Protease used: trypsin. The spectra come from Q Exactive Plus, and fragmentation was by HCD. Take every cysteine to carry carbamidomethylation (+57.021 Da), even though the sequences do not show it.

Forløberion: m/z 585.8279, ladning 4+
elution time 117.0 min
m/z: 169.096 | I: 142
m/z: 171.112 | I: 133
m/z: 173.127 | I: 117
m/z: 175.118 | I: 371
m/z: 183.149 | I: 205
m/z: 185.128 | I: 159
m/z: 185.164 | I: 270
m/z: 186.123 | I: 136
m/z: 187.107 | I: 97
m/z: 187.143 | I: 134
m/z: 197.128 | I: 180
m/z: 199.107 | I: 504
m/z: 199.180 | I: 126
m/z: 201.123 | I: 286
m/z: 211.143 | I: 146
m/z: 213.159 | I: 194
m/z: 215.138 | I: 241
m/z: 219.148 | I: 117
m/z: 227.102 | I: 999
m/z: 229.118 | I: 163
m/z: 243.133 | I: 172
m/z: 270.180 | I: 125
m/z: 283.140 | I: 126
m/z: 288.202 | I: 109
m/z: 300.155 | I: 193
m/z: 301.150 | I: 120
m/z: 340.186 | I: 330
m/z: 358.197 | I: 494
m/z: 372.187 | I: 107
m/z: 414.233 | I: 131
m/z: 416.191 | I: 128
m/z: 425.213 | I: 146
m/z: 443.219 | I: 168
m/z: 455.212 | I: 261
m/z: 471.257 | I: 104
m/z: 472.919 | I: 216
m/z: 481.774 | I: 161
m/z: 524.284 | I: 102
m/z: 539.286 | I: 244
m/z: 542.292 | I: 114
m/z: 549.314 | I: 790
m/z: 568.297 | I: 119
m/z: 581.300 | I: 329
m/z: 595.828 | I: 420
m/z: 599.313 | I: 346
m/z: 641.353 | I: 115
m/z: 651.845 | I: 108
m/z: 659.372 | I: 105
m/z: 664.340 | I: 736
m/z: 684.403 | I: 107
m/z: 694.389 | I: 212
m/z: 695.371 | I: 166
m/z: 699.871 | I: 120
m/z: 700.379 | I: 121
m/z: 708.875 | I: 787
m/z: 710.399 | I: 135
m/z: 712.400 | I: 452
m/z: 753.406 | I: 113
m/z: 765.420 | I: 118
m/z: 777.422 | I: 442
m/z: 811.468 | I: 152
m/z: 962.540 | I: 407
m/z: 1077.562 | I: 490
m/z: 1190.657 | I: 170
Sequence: TGAAAAVGLVLPELN[+0.9840]GKLDGFAVR
Match confidence: 99%
Mods: deamidation on N15 | Chemical formula: C105H174N28O32 | Precursor mass error: -1.0 ppm | Explained intensity: 81% | Bond coverage: 15 of 23 | Neutral mass: 2339.282 Da | Order not fixed by the main ion series: T1-A4, P12-E13, G16-K17, G20-V23
Assigned peaks:
* 171.112 = int. AV
* 175.118 = y1
* 183.149 = int. LP-28
* 185.164 = int. LV-28
* 186.123 = int. GK
* 199.107 = int. PE-28
* 201.123 = int. LN[+0.9840]-28
* 211.143 = int. LP
* 213.159 = int. LV
* 215.138 = int. EL-28
* 227.102 = int. PE
* 229.118 = int. LN[+0.9840]
* 243.133 = int. EL
* 270.180 = int. VGL
* 283.140 = b4-18
* 301.150 = b4
* 340.186 = int. LPE
* 372.187 = b5
* 414.233 = int. LN[+0.9840]GK
* 425.213 = b6-18
* 443.219 = b6
* 455.212 = int. PELN[+0.9840]
* 472.919 = y13^3
* 481.774 = y9^2
* 524.284 = b7-18
* 539.286 = y10^2
* 542.292 = b7
* 549.314 = y5
* 581.300 = b8-18
* 595.828 = y11^2
* 599.313 = b8
* 664.340 = y6
* 684.403 = a9
* 694.389 = b9-18
* 699.871 = y13-18^2
* 700.379 = y13-18^2+i
* 708.875 = y13^2
* 712.400 = b9
* 765.420 = y14^2
* 777.422 = y7
* 811.468 = b10
* 962.540 = y9
* 1077.562 = y10
* 1190.657 = y11